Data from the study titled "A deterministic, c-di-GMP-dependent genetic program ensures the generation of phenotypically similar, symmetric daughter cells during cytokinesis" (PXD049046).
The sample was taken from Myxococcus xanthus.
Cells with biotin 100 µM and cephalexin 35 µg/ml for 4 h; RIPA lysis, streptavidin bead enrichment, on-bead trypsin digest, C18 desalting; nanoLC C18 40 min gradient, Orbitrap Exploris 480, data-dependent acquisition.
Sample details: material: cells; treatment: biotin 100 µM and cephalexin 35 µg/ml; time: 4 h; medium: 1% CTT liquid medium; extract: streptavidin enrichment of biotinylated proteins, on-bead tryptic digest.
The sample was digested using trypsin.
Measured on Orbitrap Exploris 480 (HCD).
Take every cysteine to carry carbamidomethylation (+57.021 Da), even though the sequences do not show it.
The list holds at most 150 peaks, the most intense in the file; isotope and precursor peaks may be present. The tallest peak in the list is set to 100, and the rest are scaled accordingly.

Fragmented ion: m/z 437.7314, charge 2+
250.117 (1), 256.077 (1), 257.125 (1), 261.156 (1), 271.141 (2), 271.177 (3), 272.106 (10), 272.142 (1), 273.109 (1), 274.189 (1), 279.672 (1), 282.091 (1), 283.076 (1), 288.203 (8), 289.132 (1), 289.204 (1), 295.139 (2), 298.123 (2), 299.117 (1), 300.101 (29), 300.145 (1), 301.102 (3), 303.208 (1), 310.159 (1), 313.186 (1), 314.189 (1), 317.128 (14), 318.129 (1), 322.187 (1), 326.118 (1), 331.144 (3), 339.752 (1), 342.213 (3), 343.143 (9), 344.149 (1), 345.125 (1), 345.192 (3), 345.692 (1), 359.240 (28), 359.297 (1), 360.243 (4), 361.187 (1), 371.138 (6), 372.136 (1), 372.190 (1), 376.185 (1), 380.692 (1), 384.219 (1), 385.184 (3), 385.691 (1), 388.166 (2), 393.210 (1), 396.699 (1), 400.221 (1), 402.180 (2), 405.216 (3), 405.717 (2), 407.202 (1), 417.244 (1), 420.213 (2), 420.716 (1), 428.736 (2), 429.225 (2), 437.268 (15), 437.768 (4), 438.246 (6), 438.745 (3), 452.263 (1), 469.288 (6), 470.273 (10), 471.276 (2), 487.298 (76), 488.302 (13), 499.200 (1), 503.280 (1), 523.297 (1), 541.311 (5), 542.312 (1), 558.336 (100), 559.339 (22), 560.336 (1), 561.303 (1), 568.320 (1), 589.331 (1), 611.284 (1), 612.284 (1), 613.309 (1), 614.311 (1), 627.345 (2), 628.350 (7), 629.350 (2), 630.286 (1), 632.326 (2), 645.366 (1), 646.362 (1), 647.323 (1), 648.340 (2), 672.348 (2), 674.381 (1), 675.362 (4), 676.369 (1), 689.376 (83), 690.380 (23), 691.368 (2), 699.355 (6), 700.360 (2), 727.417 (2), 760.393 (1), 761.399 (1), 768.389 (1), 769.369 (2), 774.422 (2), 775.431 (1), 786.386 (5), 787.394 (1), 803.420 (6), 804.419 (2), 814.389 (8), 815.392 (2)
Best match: ANMAQAIR (confidence 99%)
Calculated mass: 873.4491 Da; Intensity explained: 75%; Bond coverage: 6 of 7; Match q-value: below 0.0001; Measured neutral mass: 873.448 Da
Matched peaks: internal-AQA = 271.141, y2-NH3 = 271.177, internal-AQA M+1 = 272.142, y5^2 = 279.672, y2 = 288.203, a3 = 289.132, y2 M+1 = 289.204, b3-H2O = 299.117, b3-NH3 = 300.101, b3-NH3 M+1 = 301.102, internal-QAI = 313.186, b3 = 317.128, b3 M+1 = 318.129, internal-MAQ = 331.144, y3-NH3 = 342.213, y6^2 = 345.192, y6^2 M+1 = 345.692, y3 = 359.240, y3 M+1 = 360.243, b4-NH3 = 371.138, b4 = 388.166, internal-MAQA = 402.180, y4-H2O = 469.288, y4-NH3 = 470.273, y4-NH3 M+1 = 471.276, y4 = 487.298, y4 M+1 = 488.302, b5-NH3 = 499.200, y5-NH3 = 541.311, y5-NH3 M+1 = 542.312, y5 = 558.336, y5 M+1 = 559.339, y6-NH3 = 672.348, y6 = 689.376, y6 M+1 = 690.380, y7-NH3 = 786.386, y7-NH3 M+1 = 787.394, y7 = 803.420, y7 M+1 = 804.419